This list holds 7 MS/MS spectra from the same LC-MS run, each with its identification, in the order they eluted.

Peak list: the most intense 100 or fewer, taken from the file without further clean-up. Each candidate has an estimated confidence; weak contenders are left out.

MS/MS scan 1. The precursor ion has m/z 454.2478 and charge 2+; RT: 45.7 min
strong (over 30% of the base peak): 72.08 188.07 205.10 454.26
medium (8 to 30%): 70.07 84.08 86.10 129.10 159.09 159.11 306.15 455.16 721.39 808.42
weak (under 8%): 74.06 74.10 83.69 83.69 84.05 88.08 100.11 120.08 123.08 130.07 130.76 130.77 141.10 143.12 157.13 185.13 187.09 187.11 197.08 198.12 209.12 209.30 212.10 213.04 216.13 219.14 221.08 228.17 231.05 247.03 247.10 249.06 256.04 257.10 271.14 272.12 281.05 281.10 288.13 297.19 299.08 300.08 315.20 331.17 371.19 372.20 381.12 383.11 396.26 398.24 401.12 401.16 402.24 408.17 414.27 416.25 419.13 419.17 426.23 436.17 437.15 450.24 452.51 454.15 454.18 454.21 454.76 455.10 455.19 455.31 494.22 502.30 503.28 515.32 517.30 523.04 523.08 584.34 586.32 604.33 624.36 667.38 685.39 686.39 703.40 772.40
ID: VSKVSTTW
Posterior probability: 99%
Modified residues: none
Theoretical neutral mass: 906.4811 Da
Identified fragments: 72.08 Imm-V; 205.10 y1; 159.09 Imm-W; 84.08 Imm-K-NH3; 306.15 y2; 159.11 a2; 808.42 y7; 721.39 y6; 74.06 Imm-T; 187.11 b2; 414.27 b4; 416.25 internal KVST; 216.13 internal SK; 315.20 b3; 396.26 b4-H2O; 685.39 b7-H2O; 584.34 b6-H2O; 703.40 b7; 187.09 y1-H2O; 288.13 y2-H2O; 297.19 b3-H2O; 198.12 internal SK-H2O; 686.39 b7-H2O M+1; 494.22 y4; 402.24 internal SKVS; 228.17 internal KV

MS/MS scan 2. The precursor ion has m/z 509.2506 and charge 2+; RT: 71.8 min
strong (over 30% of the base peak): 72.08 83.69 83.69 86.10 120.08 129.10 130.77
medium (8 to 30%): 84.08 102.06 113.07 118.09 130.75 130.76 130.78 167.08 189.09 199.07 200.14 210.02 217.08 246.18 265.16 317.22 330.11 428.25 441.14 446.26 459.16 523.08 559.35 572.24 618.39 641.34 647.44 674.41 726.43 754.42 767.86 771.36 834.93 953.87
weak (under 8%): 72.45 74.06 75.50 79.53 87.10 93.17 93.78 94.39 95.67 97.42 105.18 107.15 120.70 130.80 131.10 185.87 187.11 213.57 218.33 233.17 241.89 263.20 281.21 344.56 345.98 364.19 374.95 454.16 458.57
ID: [Gln->pyro-Glu]-QMSEIEAKV
Posterior probability: 99%
Modified residues: cyclisation to pyroglutamate on the N-terminus
Theoretical neutral mass: 1016.4848 Da
Identified fragments: 86.10 Imm-L/I; 72.08 Imm-V; 559.35 y5; 118.09 y1; 428.25 y4-H2O; 246.18 y2; 317.22 y3; 441.14 b4-H2O; 446.26 y4; 459.16 b4; 572.24 b5; 84.08 Imm-K-NH3; 102.06 Imm-E; 330.11 b3; 87.10 Imm-L/I M+1

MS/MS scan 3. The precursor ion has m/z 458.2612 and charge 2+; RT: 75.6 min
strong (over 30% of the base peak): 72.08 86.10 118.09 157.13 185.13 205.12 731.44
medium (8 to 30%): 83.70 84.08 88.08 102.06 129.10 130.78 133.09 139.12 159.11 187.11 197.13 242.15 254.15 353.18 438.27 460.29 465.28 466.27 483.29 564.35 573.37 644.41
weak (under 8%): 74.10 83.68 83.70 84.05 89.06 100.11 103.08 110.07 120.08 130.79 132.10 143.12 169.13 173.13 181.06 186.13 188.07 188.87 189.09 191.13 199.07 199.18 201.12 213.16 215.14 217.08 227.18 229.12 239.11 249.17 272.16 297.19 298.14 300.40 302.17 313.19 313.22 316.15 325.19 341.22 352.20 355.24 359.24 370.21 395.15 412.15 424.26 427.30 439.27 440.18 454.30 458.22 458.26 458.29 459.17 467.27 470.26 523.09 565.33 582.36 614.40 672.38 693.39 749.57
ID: QLAGLVESV
Posterior probability: 99%
Modified residues: none
Theoretical neutral mass: 914.5073 Da
Identified fragments: 86.10 Imm-L/I; 72.08 Imm-V; 205.12 y2; 118.09 y1; 102.06 Imm-E; 242.15 b2; 466.27 b5-NH3; 353.18 b4-NH3; 483.29 b5; 465.28 b5-H2O; 187.11 y2-H2O; 564.35 b6-H2O; 316.15 y3-H2O; 582.36 b6; 84.05 Imm-E-H2O; 693.39 b7-H2O; 229.12 internal VE; 189.09 internal ES-CO; 370.21 b4; 217.08 internal ES; 199.07 internal ES-H2O; 352.20 b4-H2O; 341.22 internal AGLV; 355.24 internal LAGL; 565.33 b6-NH3; 313.19 b3; 201.12 internal VE-CO; 213.16 internal LV; 467.27 b5-NH3 M+1
Another precursor seems to contribute: ALSALTARL, charge 2, m/z 458.28; its peaks: 132.10 y1; 185.13 b2; 272.16 b3; 359.24 y3; 460.29 y4; 573.37 y5; 644.41 y6; 731.44 y7

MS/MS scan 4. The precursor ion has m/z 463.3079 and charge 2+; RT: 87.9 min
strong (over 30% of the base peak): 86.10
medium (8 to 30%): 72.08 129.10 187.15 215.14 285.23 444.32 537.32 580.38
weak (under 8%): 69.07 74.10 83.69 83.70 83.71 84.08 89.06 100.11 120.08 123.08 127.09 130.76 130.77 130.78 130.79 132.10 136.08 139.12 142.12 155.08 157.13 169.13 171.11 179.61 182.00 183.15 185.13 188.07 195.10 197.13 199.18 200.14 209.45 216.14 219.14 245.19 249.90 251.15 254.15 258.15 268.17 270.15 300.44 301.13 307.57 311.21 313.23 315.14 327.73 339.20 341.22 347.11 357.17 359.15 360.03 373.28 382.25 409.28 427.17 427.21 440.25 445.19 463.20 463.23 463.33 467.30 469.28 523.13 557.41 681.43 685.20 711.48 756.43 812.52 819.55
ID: ITGPIAKLI
Posterior probability: 99%
Modified residues: none
Theoretical neutral mass: 924.6008 Da
Identified fragments: 86.10 Imm-L/I; 187.15 a2; 215.14 b2; 444.32 y4; 132.10 y1; 339.20 internal GPIA; 200.14 internal AK; 711.48 y7; 155.08 internal GP; 373.28 y3; 254.15 b3-H2O; 127.09 internal GP-CO; 84.08 Imm-K-NH3; 681.43 b7; 268.17 internal GPI; 557.41 y5; 327.73 y6++; 812.52 y8; 157.13 internal IA-CO; 197.13 b2-H2O; 313.23 internal IAK; 245.19 y2; 341.22 b7++; 185.13 internal IA; 216.14 b2 M+1

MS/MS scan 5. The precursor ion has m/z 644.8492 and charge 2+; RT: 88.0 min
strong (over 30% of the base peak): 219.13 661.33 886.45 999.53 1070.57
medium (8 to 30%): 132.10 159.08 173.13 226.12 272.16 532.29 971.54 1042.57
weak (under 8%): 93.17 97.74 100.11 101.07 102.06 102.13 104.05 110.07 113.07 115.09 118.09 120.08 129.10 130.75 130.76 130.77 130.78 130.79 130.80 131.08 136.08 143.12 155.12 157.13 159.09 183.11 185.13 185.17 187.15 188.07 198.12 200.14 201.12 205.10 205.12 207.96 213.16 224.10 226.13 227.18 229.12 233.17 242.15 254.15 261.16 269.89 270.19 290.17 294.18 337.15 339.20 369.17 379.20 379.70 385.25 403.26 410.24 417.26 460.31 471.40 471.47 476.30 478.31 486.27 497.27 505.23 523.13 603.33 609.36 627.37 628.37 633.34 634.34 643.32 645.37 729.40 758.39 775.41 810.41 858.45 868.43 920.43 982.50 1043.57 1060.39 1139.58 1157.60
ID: RLFDEPQLASL
Posterior probability: 99%
Modified residues: none
Theoretical neutral mass: 1287.6823 Da
Identified fragments: 886.45 b7; 661.33 b5; 999.53 b8; 1070.57 b9; 219.13 y2; 226.12 internal PQ; 132.10 y1; 971.54 a8; 1042.57 a9; 532.29 b4; 159.08 internal AS; 272.16 y3-H2O; 858.45 a7; 201.12 y2-H2O; 758.39 b6; 1139.58 b10-H2O; 628.37 y6; 120.08 Imm-F; 185.13 internal LA; 868.43 b7-H2O; 131.08 internal AS-CO; 982.50 b8-NH3; 1157.60 b10; 101.07 Imm-Q; 290.17 y3; 157.13 internal LA-CO; 339.20 internal PQL; 233.17 internal LF-CO; 385.25 y4-H2O; 633.34 a5; 417.26 b3; 410.24 internal PQLA; 198.12 internal PQ-CO; 1043.57 a9 M+1; 379.70 b6++; 403.26 y4; 261.16 internal LF; 270.19 b2; 505.23 internal LFDE; 497.27 internal PQLAS; 102.06 Imm-E; 242.15 internal QL; 634.34 a5 M+1

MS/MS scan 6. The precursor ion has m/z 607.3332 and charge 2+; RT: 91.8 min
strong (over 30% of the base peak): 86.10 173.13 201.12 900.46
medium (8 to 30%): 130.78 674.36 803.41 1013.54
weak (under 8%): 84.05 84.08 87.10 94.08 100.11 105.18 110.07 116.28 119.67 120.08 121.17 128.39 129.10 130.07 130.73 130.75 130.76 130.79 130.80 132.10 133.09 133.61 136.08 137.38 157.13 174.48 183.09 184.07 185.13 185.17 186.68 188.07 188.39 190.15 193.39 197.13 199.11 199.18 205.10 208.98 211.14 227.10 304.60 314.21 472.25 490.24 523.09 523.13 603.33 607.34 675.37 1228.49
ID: TVLPEALERW
Posterior probability: 99%
Modified residues: none
Theoretical neutral mass: 1212.6503 Da
Identified fragments: 900.46 y7; 201.12 b2; 173.13 a2; 86.10 Imm-L/I; 1013.54 y8; 674.36 y5; 803.41 y6; 227.10 internal PE; 603.33 y4; 157.13 internal AL-CO; 607.34 precursor++; 205.10 y1; 199.11 internal PE-CO; 314.21 b3; 185.13 internal AL; 490.24 y3; 84.05 Imm-E-H2O; 87.10 Imm-L/I M+1; 211.14 internal LP; 675.37 y5 M+1

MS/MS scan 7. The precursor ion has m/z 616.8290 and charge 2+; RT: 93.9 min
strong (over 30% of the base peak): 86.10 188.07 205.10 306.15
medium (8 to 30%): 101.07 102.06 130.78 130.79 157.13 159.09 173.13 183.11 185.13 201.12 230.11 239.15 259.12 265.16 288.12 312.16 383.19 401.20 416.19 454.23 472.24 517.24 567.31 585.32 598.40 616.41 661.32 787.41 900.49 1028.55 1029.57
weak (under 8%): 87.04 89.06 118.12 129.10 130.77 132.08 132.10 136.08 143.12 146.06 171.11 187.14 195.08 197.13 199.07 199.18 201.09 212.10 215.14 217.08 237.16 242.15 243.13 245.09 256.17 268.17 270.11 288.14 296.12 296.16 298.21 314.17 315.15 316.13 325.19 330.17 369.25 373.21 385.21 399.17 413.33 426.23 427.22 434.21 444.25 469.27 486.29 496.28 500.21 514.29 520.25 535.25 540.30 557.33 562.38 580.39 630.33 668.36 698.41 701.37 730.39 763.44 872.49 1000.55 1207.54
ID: LSEALALTQTW
Posterior probability: 99%
Modified residues: none
Theoretical neutral mass: 1231.6449 Da
Identified fragments: 86.10 Imm-L/I; 306.15 y2; 205.10 y1; 230.11 internal TQ; 401.20 b4; 288.12 internal SEA; 159.09 Imm-W; 201.12 b2; 173.13 a2; 101.07 Imm-Q; 383.19 b4-H2O; 585.32 b6; 312.16 b3-H2O; 416.19 y3-H2O; 185.13 internal AL; 157.13 internal AL-CO; 567.31 b6-H2O; 102.06 Imm-E; 517.24 y4-H2O; 183.11 b2-H2O; 535.25 y4; 212.10 internal TQ-H2O; 369.25 internal ALAL; 256.17 internal ALA; 288.14 y2-H2O; 201.09 internal EA; 630.33 y5-H2O; 514.29 b5; 444.25 internal LTQT; 270.11 internal SEA-H2O; 217.08 internal SE; 187.14 internal LT-CO; 698.41 b7; 486.29 a5; 434.21 y3; 197.13 internal LT-H2O; 330.17 b3; 298.21 internal LAL; 701.37 y6-H2O; 373.21 a4; 215.14 internal LT; 314.17 internal EAL; 296.16 internal EAL-H2O; 557.33 a6; 496.28 b5-H2O; 199.07 internal SE-H2O; 385.21 internal EALA

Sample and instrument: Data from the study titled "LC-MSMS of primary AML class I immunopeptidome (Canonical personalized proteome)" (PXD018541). Derived from Homo sapiens. Conditions of this sample: material: leukemic blasts; clinical group: acute myeloid leukemia; extract: MHC class I peptides. The peptides under study were measured in the absence of a protease digestion step. Spectra from Q Exactive HF.